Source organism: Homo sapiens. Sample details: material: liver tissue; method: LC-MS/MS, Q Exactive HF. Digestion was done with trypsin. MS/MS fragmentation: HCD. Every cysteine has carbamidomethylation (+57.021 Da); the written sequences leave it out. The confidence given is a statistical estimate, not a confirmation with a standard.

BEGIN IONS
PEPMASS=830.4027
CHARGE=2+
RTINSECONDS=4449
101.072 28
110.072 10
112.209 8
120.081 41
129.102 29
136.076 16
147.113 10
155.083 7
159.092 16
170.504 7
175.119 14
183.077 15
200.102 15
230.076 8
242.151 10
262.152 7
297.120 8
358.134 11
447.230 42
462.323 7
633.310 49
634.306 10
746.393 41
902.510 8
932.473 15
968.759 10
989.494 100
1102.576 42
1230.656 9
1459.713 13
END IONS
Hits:
  AQNDQLGWLWGQSR at M+1: 0.90
PTMs: none | Calculated mass: 1657.7961 Da | Protein match: Hyaluronidase-1 (HYAL1, Q12794) | Position in protein: 227-240 | Protein's organism: Homo sapiens | Neutral mass: 1658.791 Da (M+1 peak) | Residues whose order the peaks leave open: A1-Q2, N3-Q5, G11-Q12
Marked peaks: 101.072 [imm Q], 159.092 [imm W], 175.119 [y1], 183.077 [b2-NH3], 200.102 [b2], 230.076 [int ND], 242.151 [int QL], 262.152 [y2], 297.120 [b3-NH3], 358.134 [int QND], 447.230 [y4], 633.310 [y5], 746.393 [y6], 932.473 [y7], 989.494 [y8], 1102.576 [y9], 1459.713 [y12]